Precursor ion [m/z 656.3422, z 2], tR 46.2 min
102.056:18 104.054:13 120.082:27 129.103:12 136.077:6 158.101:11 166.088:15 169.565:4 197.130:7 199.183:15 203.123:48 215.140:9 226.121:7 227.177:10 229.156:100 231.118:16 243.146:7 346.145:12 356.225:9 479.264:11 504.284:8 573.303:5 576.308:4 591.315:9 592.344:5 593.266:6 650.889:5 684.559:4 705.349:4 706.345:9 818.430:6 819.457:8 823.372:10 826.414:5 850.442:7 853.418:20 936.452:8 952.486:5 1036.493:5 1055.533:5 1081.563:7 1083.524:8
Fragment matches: M immonium 104.054, F immonium 120.082, a(2) 203.123, y(2) 229.156, b(2) 231.118, b(3) 346.145, internal-KDLF 504.284, b(7) 823.372, b(8) 936.452, a(9) 1055.533, y(9) 1081.563, b(9) 1083.524
Potential peptides:
- MVDFSKDLFPL | 0.99
Modifications: none | Monoisotopic mass: 1310.6581 Da | Precursor mass error: +9.0 ppm | Backbone bonds with an ion: 5 of 10 | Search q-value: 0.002 | Precursor neutral mass: 1310.670 Da

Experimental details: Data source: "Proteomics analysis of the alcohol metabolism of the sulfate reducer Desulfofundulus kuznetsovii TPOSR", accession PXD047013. Sample: Desulfofundulus sp. TPOSR. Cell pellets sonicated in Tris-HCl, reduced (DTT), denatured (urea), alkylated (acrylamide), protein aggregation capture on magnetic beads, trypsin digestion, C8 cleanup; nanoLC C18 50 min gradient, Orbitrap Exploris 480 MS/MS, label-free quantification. Conditions of this sample: strain: TPOSR (DSM 110707); genome: GCF_011393055.1; material: cells; treatment: methanol (20 mM) as electron donor; time: mid-exponential phase. Protease used: trypsin. Data were collected with HCD fragmentation on Orbitrap Exploris 480.